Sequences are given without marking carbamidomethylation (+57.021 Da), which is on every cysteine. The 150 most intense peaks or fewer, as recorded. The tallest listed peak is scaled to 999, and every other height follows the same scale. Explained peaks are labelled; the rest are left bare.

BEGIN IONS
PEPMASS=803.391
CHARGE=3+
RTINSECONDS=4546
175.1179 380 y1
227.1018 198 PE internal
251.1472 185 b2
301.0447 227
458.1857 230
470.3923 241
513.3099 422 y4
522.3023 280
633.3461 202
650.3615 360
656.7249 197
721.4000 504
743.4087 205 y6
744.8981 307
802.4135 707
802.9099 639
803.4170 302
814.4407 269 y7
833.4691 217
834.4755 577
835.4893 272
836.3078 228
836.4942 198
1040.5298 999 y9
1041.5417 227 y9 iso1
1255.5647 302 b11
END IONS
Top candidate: HIPDSQIDFSDIPEATEPQLR
Probability correct: 90%
Elemental formula: C105H162N28O37
Organism: Nitrospira moscoviensis
Neutral mass: 2407.151 Da
Residues whose order the peaks leave open: H1-I2, P3-D11, P13-E14, T16-E17, P18-L20

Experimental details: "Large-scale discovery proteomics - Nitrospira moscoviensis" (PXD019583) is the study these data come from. In terms of species, the sample is from Nitrospira moscoviensis. Sample details: run type: fraction series; strain: M-1; genome: NZ_CP011801.1; material: cells; medium: NOB mineral salts medium with nitrite; setting: membrane bioreactor, steady state; extract: soluble protein fraction, high pH reversed-phase fractionated; fraction: high pH fraction 4. The proteins had been digested by trypsin. Run on Q Exactive.